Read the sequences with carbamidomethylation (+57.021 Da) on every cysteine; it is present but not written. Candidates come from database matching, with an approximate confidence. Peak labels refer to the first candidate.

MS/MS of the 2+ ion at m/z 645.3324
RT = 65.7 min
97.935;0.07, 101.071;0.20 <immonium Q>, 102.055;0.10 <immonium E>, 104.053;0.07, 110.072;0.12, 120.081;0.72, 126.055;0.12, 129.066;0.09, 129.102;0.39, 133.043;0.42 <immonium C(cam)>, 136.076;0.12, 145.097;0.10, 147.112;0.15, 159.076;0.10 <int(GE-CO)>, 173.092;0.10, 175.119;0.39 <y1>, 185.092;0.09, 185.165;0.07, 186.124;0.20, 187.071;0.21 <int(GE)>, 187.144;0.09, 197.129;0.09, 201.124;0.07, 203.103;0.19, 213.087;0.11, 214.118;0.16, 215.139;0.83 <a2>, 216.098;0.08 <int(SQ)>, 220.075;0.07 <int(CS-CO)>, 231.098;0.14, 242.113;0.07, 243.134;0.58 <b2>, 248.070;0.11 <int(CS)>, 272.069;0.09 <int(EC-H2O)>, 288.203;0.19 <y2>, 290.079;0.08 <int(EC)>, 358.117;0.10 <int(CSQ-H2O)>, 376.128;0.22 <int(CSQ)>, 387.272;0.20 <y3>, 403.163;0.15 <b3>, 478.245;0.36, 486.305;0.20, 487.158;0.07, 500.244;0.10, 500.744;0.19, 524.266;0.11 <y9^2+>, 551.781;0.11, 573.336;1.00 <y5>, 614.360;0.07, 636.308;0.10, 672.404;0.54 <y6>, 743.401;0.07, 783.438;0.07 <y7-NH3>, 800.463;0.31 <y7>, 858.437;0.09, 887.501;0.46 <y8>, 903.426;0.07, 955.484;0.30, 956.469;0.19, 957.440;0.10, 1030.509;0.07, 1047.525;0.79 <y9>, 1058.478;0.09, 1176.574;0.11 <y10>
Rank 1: IECSQVGEVLR [99%]
Modified residues: only the fixed ones
Formula: C53H92N16O19S
Calculated monoisotopic mass: 1288.6445 Da
Precursor mass error: +4.4 ppm
Share of listed intensity explained: 58%
Bond coverage: 9 of 10
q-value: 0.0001
Neutral mass: 1288.650 Da
Order taken from the database: G7-E8

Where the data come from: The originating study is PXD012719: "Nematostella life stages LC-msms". This one is from Nematostella vectensis. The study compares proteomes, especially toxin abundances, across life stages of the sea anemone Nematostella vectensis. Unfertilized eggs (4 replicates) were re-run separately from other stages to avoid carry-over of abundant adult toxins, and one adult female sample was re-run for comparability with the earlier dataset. Protease: trypsin. How were the spectra acquired? On Q Exactive, using HCD.